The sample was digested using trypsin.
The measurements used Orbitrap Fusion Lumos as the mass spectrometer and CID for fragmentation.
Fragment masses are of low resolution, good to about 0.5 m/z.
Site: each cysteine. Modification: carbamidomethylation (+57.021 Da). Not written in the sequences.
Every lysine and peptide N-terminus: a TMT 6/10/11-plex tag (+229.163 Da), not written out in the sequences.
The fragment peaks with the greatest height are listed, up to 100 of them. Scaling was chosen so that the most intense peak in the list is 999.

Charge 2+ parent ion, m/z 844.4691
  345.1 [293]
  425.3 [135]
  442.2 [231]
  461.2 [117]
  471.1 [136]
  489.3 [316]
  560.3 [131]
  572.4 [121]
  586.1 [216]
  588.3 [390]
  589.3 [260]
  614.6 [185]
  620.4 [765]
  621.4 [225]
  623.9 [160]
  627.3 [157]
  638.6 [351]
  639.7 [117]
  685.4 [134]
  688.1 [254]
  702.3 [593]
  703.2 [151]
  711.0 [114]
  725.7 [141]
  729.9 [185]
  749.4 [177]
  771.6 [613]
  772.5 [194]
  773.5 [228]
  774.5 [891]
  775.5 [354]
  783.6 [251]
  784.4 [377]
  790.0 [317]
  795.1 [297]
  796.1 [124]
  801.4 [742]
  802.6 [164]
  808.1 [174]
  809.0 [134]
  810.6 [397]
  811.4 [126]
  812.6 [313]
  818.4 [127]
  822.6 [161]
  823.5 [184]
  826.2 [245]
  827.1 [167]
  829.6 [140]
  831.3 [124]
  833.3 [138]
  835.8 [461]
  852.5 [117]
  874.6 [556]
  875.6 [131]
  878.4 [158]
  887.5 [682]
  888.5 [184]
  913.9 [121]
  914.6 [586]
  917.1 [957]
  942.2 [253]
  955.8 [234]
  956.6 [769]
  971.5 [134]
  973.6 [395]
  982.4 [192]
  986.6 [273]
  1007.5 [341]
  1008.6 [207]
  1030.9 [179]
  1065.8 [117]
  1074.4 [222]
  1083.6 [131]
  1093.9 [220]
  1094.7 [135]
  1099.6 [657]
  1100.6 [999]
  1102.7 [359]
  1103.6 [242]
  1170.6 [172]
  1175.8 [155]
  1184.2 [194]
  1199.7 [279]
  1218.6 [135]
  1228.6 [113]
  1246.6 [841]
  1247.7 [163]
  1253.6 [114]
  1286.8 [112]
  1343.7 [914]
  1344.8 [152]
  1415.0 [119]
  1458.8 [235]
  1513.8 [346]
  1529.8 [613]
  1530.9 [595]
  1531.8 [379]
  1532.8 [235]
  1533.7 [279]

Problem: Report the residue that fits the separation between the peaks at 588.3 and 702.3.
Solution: The distance between the peaks is 114.0, which fits the residue mass of asparagine (N), 114.0.

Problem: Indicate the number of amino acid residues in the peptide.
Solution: Residue count: 14.

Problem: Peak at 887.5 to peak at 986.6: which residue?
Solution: The observed gap, 99.1, agrees with the residue mass of valine (V), 99.1.

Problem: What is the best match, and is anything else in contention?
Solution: DGSVNVLGQFPAVR [99%]

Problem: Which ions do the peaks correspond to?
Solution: 345.1 [y3+ or b1+], 425.3 [y4-NH3+], 442.2 [y4+], 461.2 [a3+], 489.3 [b3+], 560.3 [a4+], 588.3 [b4+], 589.3 [y5+], 685.4 [b5-NH3+], 702.3 [b5+], 703.2 [b5+ isotope], 773.5 [a6+], 774.5 [y7+], 775.5 [y7+ isotope], 784.4 [b6-NH3+], 801.4 [b6+], 802.6 [b6+ isotope], 835.8 [p-H2O++], 887.5 [y8+], 888.5 [y8+ isotope], 914.6 [b7+], 971.5 [b8+], 986.6 [y9+], 1083.6 [y10-NH3+], 1099.6 [b9+], 1100.6 [y10+], 1199.7 [y11+], 1218.6 [a10+], 1228.6 [b10-H2O+], 1246.6 [b10+], 1247.7 [b10+ isotope], 1286.8 [y12+], 1343.7 [y13+], 1344.8 [y13+ isotope], 1513.8 [b13+]

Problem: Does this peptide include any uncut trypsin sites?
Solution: No missed cleavages.

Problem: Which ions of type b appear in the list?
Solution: b3, b4, b5, b6, b7, b8, b9, b10 and b13.

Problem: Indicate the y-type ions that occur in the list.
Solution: y4, y5, y7, y8, y9, y10, y11, y12 and y13.